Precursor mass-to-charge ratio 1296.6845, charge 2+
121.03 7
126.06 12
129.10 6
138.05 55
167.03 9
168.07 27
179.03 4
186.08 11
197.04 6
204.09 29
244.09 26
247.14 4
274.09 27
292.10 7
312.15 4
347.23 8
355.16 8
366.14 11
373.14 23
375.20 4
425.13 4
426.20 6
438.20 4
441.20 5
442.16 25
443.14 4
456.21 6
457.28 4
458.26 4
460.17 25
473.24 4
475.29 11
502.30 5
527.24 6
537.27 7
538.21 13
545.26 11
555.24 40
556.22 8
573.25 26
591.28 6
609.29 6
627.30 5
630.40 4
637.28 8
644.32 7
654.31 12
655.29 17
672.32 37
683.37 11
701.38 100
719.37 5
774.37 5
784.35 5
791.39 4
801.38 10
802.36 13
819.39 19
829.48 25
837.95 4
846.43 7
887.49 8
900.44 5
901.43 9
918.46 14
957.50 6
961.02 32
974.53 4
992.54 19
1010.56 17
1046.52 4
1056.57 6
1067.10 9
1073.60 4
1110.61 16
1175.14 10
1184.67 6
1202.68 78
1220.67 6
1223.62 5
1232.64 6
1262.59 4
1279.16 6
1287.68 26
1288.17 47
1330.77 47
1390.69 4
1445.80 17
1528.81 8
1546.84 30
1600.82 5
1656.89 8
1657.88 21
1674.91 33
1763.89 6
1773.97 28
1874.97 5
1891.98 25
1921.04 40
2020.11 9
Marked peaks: 129.10 [y(1)-H2O]; 244.09 [b(2)]; 247.14 [int. VF]; 347.23 [y(3)]; 355.16 [int. PEQ]; 373.14 [b(3)]; 375.20 [int. FVQ]; 442.16 [b(4)-H2O]; 443.14 [b(4)-NH3]; 456.21 [int. PEQT]; 457.28 [y(4)-H2O]; 458.26 [y(4)-NH3]; 460.17 [b(4)]; 473.24 [int. QTDK]; 475.29 [y(4)]; 502.30 [int. KPIY]; 545.26 [a(5)]; 555.24 [b(5)-H2O]; 556.22 [b(5)-NH3]; 573.25 [b(5)]; 644.32 [a(6)]; 654.31 [b(6)-H2O]; 655.29 [b(6)-NH3]; 672.32 [b(6)]; 683.37 [y(6)-H2O]; 701.38 [y(6)]; 791.39 [a(7)]; 801.38 [b(7)-H2O]; 802.36 [b(7)-NH3]; 819.39 [b(7)]; 829.48 [y(7)]; 837.95 [y(14)++]; 887.49 [y(15)++]; 900.44 [b(8)-H2O]; 901.43 [b(8)-NH3]; 918.46 [b(8)]; 961.02 [y(16)++]; 974.53 [y(8)-H2O]; 992.54 [y(8)]; 1010.56 [y(17)++]; 1046.52 [b(9)]; 1067.10 [y(18)++]; 1110.61 [y(19)++]; 1175.14 [y(20)++]; 1184.67 [y(10)-H2O]; 1202.68 [y(10)]; 1223.62 [b(21)++]; 1262.59 [b(11)]; 1287.68 [p-H2O++]; 1288.17 [p-NH3++]; 1330.77 [y(11)]; 1390.69 [b(12)]; 1445.80 [y(12)]; 1546.84 [y(13)]; 1600.82 [b(14)]; 1656.89 [y(14)-H2O]; 1657.88 [y(14)-NH3]; 1674.91 [y(14)]; 1763.89 [b(15)]; 1773.97 [y(15)]; 1891.98 [b(16)]; 1921.04 [y(16)]; 2020.11 [y(17)]
Rank 1: NEESLVFVQTDKPIYKPEQTVK
Est. probability: 0.99
Other contenders: none found
Modified residues: none | Elemental formula: C117H186N28O38 | Mass error: +2.4 ppm | Intensity explained: 76% | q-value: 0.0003 | Protein match: Alpha-2-macroglobulin (A2M, Q7SIH1) | Residues: 124-145 | Species: Bos taurus

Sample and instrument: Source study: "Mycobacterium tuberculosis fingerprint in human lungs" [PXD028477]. Organisms in this study: Homo sapiens and Mycobacterium tuberculosis H37Rv. Sample conditions: material: exhaled breath condensate; extract: total protein, trypsin digest. Peptides were generated by digestion with trypsin. Spectra were acquired on Q Exactive HF-X.